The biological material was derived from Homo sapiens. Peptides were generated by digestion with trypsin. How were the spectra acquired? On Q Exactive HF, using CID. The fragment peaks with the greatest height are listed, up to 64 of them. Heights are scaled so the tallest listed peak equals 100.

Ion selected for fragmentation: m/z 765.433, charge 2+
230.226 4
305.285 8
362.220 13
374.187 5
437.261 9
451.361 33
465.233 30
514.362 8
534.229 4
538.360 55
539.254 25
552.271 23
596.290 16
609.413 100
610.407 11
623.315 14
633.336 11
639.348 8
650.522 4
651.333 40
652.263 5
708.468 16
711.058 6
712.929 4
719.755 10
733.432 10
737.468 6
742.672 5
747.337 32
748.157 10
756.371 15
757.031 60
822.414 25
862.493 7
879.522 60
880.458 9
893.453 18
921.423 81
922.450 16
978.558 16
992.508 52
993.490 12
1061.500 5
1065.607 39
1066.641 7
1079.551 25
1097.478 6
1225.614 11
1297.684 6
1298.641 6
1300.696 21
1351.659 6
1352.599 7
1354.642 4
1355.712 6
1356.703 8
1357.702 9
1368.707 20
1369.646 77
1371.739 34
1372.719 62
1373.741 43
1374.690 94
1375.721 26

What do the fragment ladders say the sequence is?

The neutral mass of the precursor (m/z 765.433, 2+) is 1528.851 Da.

Take water plus a proton (19.018) as the start and read the y series from the C-terminus:
y2 538.360: +519.342 = possibly K(+304.21) + S
y3 609.413: +71.053 = A
y4 708.468: +99.055 = V
y6 879.522: +171.054 = possibly G + N
y ion 1065.607: +186.085 = possibly W, or S + V
MH+ exceeds the last y ion by 464.25, corresponding to C(+57.02) with the terminal +304.21

b series, N-terminal residue first, counted from a proton (1.007):
b1 465.233: +464.226 = C(+57.02) with the terminal +304.21
b2 552.271: +87.038 = S
b3 651.333: +99.062 = V
b5 822.414: +171.081 = possibly G + N
b7 992.508: +170.094 = possibly A + V, or G + L/I
b8 1079.551: +87.043 = S
Interval from the last b ion to the full peptide (MH+ less H2O): 432.30 = K(+304.21)

That gives (tmtpro)-C(cam)SV[171.081 Da]VASK(tmtpro); these steps do not settle the rest.

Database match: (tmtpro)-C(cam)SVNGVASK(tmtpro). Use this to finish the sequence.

171.081: NG, 171.064 by calculation
Whole peptide: calculated 1528.853 Da, measured 1528.851.

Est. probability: 99%
Identified fragments:
mz,ion
538.36,y2
609.41,y3
708.47,y4
879.52,y6
978.56,y7
1065.61,y8
465.23,b1
552.27,b2
651.33,b3
822.41,b5
992.51,b7
1079.55,b8
862.49,y6-NH3
633.34,b3-H2O
1061.50,b8-H2O
437.26,a1
610.41,y3 isotope